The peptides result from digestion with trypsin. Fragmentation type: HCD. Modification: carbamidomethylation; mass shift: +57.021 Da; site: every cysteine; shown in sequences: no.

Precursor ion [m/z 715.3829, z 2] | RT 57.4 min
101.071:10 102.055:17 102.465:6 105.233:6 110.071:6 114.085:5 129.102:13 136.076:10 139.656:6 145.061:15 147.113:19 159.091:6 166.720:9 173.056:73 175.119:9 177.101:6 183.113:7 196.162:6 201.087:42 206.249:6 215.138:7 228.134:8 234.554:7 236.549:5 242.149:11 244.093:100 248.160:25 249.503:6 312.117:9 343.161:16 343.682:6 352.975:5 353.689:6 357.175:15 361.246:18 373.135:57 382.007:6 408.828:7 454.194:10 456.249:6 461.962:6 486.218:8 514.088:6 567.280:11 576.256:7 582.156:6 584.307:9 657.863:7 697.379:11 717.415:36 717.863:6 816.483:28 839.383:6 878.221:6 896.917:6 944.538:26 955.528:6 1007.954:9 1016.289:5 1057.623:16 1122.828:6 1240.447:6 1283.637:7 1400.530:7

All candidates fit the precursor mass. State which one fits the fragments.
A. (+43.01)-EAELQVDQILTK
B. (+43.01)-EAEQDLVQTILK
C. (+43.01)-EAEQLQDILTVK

A = (+43.01)-EAELQVDQILTK. Matched fragment ions of the b and y series: 12 for A, 6 for B and 7 for C.

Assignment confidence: very high
Fragment assignments:
- immonium Q, 101.071
- immonium E, 102.055
- y1-H2O, 129.102
- a1, 145.061
- y1, 147.113
- b1, 173.056
- internal-AE, 201.087
- internal-LT, 215.138
- internal-QV, 228.134
- internal-LQ, 242.149
- b2, 244.093
- y2, 248.160
- internal-QVD, 343.161
- internal-DQI, 357.175
- y3, 361.246
- b3, 373.135
- b4, 486.218
- y6, 717.415
- y7, 816.483
- y8, 944.538
- y9, 1057.623
- b11, 1283.637